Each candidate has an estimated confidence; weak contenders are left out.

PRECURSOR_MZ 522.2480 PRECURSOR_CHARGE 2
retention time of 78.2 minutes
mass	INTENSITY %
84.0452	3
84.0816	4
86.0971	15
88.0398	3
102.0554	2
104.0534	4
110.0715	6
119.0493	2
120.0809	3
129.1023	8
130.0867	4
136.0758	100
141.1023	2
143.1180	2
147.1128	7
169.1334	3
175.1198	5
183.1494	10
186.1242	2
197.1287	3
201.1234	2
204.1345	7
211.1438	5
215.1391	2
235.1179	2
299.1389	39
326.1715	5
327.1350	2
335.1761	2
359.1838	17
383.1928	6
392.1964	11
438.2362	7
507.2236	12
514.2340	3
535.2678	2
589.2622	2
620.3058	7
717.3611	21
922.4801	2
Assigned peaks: imm. K-NH3 = 84.0816 | imm. L/I = 86.0971 | imm. D = 88.0398 | imm. M = 104.0534 | y1-H2O+ = 129.1023 | y1-NH3+ = 130.0867 | imm. Y = 136.0758 | y1+ = 147.1128 | internal PL-CO = 183.1494 | y2-H2O+ = 186.1242 | y2+ = 204.1345 | internal PL = 211.1438 | a2+ = 299.1389 | internal PLD = 326.1715 | b2+ = 327.1350 | y3+ = 335.1761 | y7++ = 359.1838 | internal PLDG = 383.1928 | y4+ = 392.1964 | y5+ = 507.2236 | internal PLDGM = 514.2340 | y6+ = 620.3058 | y7+ = 717.3611
Proposed peptides:
1) YYPLDGMGK [very high, 99%]
Calculated monoisotopic mass: 1042.4794 Da
Error: +2.0 ppm
Matched intensity: 85%
Bonds covered: 7 of 8
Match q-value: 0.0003
Observed mass: 1042.481 Da
Order not fixed by the main ion series: none

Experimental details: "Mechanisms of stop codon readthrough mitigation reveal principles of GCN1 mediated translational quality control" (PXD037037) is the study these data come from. Species listed for the study: Caenorhabditis elegans and Homo sapiens. The digestion used trypsin. Spectra were acquired by HCD fragmentation; the instrument was Q Exactive HF.